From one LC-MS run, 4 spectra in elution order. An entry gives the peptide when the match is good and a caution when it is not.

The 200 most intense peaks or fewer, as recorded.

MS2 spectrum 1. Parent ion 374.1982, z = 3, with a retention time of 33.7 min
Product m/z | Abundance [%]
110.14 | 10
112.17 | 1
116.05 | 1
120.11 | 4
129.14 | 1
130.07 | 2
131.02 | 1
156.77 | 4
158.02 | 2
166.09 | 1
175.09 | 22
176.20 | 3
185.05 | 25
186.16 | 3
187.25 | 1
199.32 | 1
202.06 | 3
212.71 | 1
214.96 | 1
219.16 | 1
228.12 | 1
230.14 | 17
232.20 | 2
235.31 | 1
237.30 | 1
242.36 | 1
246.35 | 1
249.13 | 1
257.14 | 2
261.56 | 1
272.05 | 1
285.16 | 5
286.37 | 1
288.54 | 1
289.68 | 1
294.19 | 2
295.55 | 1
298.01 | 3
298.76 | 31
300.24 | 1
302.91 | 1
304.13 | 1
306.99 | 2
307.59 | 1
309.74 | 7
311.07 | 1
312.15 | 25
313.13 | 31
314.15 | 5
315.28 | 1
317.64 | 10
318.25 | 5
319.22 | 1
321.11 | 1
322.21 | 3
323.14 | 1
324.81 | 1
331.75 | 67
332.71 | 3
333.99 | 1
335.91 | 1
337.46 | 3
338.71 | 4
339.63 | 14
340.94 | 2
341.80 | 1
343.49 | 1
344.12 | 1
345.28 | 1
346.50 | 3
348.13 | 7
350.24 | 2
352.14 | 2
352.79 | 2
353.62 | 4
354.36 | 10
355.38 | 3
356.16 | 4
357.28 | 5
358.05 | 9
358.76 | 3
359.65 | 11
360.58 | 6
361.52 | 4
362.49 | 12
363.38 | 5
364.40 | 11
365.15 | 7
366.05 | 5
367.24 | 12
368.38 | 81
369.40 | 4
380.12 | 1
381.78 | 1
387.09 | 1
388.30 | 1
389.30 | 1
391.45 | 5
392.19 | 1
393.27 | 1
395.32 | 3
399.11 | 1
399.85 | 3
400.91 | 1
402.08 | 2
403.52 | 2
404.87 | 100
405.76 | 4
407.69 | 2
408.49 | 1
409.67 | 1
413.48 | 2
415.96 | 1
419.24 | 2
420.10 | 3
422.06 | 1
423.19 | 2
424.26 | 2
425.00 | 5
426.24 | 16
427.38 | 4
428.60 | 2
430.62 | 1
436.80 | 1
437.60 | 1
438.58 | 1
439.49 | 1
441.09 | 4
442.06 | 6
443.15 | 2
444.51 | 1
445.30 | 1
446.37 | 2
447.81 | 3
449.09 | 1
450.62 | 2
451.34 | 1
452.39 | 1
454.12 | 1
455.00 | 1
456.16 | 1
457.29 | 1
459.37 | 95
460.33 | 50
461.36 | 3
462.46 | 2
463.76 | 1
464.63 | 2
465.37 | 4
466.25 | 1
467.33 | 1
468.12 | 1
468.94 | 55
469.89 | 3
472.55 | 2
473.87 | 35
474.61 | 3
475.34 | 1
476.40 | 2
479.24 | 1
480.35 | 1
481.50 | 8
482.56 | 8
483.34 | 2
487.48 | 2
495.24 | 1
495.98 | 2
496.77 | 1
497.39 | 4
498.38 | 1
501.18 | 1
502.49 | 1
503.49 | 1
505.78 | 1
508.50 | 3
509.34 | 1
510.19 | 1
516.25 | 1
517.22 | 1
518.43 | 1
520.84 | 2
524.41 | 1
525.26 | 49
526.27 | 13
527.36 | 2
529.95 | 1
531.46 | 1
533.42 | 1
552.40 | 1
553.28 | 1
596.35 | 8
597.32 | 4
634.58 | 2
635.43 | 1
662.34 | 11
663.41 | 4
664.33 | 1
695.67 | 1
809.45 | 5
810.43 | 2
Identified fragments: Imm-H at 110.14; y1 at 175.09; y3 2+ at 185.05; b5 2+ at 298.76; y2 at 312.15; b6-NH3 2+ or b6-H2O 2+ at 339.63; precursor-H2O 3+ at 368.38; b3 at 402.08; y4 at 426.24; y4 13C at 427.38; b9 2+ at 473.87; y5 at 525.26; y5 13C at 526.27; b5 at 596.35; b5 13C at 597.32; b8 at 809.45; b8 13C at 810.43
Interpretation: (cam)-RMGPPVGGHR
Est. probability: 50%
Lower-ranked matches: RM(cam)GPPVGGHR [20%]

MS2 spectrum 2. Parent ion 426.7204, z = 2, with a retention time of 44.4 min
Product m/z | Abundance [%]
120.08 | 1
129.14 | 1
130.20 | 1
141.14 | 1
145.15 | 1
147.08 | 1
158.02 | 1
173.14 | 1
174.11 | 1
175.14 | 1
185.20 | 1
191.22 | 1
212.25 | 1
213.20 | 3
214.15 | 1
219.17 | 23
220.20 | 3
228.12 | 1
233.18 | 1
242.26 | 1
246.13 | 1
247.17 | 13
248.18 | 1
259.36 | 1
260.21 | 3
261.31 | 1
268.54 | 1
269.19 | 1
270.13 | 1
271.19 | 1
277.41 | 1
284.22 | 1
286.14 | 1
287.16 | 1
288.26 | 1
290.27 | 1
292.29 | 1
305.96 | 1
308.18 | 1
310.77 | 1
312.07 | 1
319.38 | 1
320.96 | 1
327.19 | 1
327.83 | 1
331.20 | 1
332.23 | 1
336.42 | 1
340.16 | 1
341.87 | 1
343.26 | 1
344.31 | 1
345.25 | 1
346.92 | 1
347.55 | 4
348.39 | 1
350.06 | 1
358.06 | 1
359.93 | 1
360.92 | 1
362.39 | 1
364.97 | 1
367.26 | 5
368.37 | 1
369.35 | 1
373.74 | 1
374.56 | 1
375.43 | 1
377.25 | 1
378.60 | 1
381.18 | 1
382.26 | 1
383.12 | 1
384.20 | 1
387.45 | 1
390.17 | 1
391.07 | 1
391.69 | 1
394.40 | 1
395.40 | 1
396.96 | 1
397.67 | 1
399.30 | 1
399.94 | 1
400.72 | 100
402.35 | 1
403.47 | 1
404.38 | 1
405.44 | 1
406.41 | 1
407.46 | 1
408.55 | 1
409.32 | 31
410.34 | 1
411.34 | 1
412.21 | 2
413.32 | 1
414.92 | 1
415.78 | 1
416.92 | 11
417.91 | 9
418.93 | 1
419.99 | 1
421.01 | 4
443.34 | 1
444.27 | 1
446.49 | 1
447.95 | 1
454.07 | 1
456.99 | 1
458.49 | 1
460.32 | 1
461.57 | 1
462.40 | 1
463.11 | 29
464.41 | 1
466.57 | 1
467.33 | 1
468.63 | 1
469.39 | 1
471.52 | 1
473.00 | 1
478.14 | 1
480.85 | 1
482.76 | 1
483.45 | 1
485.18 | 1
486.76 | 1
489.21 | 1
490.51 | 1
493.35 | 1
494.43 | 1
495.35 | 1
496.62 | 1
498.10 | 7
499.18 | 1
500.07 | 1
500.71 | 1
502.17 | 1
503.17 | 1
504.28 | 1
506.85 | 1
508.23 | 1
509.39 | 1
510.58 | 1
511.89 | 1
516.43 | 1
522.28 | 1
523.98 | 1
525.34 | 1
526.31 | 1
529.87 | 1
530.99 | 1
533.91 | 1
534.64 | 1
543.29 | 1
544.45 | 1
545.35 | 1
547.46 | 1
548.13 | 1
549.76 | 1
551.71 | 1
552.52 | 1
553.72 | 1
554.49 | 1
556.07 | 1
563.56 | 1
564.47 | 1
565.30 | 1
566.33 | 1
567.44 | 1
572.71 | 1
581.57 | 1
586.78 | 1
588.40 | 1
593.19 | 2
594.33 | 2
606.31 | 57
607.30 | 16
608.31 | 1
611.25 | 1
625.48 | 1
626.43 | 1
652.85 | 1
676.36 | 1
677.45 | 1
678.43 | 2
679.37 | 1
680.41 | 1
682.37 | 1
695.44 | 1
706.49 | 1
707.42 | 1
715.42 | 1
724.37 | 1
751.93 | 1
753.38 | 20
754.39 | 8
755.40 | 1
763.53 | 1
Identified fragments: none made
Interpretation: (carb)-MLMSSIK
Est. probability: 85%
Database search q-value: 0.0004
Protein match: Inositol monophosphatase 1 (Impa1, O55023)

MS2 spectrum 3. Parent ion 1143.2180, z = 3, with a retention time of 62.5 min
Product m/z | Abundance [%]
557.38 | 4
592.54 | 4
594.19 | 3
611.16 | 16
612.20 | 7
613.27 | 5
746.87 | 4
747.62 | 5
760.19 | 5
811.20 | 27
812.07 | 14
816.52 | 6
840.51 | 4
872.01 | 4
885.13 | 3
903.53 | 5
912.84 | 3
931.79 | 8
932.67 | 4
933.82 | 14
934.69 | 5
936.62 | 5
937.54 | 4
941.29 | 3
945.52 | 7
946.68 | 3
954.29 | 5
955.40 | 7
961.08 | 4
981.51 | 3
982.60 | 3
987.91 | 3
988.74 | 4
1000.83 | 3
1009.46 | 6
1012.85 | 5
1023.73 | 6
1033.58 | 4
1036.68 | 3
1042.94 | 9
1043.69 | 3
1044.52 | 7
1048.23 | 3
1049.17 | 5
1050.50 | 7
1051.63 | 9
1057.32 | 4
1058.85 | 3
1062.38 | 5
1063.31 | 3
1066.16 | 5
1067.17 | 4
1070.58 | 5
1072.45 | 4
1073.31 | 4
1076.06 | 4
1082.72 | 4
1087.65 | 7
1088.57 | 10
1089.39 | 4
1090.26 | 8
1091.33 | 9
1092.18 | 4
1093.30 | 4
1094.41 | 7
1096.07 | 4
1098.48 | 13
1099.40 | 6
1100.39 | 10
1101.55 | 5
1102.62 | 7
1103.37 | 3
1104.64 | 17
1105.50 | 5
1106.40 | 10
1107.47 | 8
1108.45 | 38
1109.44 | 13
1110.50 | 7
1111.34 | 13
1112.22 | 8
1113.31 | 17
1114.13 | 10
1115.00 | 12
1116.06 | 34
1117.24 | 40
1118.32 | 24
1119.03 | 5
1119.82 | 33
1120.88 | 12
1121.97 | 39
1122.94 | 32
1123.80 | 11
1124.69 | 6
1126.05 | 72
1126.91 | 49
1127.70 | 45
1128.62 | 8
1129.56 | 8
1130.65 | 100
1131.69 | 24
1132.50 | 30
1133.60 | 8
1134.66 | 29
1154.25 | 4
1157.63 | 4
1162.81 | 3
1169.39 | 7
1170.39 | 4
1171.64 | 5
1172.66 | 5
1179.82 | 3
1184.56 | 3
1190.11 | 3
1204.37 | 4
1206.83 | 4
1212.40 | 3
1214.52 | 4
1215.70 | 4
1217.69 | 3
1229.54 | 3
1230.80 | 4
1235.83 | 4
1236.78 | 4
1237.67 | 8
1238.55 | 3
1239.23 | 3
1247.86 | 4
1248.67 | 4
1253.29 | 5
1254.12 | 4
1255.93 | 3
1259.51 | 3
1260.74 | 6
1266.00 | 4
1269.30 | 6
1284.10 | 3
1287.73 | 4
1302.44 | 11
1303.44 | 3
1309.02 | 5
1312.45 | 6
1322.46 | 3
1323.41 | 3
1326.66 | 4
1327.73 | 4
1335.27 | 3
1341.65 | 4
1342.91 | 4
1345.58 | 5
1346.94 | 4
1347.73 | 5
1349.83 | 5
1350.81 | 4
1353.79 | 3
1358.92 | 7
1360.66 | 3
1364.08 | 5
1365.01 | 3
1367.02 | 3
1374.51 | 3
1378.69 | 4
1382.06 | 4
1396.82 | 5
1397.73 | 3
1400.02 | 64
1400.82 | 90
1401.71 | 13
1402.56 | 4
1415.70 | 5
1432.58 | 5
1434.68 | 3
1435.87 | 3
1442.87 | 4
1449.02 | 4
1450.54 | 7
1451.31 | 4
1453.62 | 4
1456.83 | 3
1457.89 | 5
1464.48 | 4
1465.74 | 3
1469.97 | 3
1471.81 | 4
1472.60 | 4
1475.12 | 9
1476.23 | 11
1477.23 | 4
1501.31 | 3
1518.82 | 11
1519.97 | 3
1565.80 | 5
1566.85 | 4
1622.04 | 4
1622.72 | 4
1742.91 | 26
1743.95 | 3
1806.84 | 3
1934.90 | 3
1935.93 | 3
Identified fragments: y4 at 557.38; y14 2+ at 811.20; y9 at 1070.58; b9 at 1090.26; y29 3+ at 1104.64; y22 2+ at 1237.67; y23 2+ at 1302.44; b14 at 1622.72; b16 at 1806.84; b17 at 1934.90; b17 13C at 1935.93
Interpretation: DYLGDFIEHYAQLGPSQPPDLAQAQDEPRR at M+1
Est. probability: 40%

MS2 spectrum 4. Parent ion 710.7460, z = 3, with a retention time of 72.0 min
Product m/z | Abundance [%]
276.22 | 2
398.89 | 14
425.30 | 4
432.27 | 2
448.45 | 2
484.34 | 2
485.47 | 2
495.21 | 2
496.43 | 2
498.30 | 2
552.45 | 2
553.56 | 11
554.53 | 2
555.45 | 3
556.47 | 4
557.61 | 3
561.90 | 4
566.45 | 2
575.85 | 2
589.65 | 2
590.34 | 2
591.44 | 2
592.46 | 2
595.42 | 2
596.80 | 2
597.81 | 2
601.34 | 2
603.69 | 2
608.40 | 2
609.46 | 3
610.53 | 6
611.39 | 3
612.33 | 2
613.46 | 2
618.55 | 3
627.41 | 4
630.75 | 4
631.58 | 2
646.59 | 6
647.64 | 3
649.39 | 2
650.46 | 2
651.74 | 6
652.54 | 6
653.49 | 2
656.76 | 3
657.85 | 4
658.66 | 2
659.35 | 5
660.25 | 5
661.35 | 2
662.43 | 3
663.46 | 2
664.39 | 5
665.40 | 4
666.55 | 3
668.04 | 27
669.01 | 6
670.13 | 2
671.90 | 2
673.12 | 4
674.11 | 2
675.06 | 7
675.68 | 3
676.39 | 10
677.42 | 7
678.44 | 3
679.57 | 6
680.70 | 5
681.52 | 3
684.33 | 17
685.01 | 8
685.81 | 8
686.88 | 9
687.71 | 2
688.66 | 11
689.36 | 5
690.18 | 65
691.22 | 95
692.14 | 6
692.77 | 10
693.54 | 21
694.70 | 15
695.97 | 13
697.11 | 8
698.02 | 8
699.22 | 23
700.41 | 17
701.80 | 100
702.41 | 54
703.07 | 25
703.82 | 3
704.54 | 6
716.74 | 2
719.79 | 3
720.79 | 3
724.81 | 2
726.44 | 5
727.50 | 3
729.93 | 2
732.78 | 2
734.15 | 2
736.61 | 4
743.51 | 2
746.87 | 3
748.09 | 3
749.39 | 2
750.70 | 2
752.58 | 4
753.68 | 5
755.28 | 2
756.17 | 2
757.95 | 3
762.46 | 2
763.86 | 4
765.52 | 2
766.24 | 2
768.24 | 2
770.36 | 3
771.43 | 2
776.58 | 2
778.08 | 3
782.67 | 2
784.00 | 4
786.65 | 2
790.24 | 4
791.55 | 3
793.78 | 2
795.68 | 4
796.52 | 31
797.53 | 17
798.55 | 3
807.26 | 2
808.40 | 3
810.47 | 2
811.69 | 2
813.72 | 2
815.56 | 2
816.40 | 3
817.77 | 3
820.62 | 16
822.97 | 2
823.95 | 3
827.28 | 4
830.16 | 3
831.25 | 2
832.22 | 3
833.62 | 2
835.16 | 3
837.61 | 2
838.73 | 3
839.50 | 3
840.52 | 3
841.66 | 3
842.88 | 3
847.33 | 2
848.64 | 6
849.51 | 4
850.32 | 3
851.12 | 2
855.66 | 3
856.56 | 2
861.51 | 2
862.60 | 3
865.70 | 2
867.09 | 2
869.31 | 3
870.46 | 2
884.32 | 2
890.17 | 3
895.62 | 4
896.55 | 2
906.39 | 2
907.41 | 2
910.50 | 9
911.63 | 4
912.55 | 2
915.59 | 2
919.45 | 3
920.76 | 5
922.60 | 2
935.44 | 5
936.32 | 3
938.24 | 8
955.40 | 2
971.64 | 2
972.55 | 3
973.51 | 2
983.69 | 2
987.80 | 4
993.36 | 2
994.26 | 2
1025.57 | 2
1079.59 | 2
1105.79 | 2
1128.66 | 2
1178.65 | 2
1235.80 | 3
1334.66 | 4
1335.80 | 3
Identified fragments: y7 2+ at 398.89; y10 2+ at 553.56; b12 2+ at 668.04; y6 at 699.22; y13 2+ at 703.07; b6 at 726.44; y7 at 796.52; y7 13C at 797.53; y8 at 895.62; y8 13C at 896.55; b8 at 910.50; b8 13C at 911.63; y17 2+ at 938.24; b12 at 1334.66; b12 13C at 1335.80
Interpretation: (carb)-LVNQEVLADPLVPPQLTIK
Est. probability: 85%
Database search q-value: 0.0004
Protein match: NADH-ubiquinone oxidoreductase 75 kDa subunit, mitochondrial (Ndufs1, Q91VD9)

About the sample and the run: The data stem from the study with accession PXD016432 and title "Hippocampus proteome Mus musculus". The sample comes from Mus musculus. The enzyme used for digestion was trypsin. For these measurements the instrument was Orbitrap Fusion ETD and fragmentation was done by CID. Fragment m/z values are accurate only to about 0.5.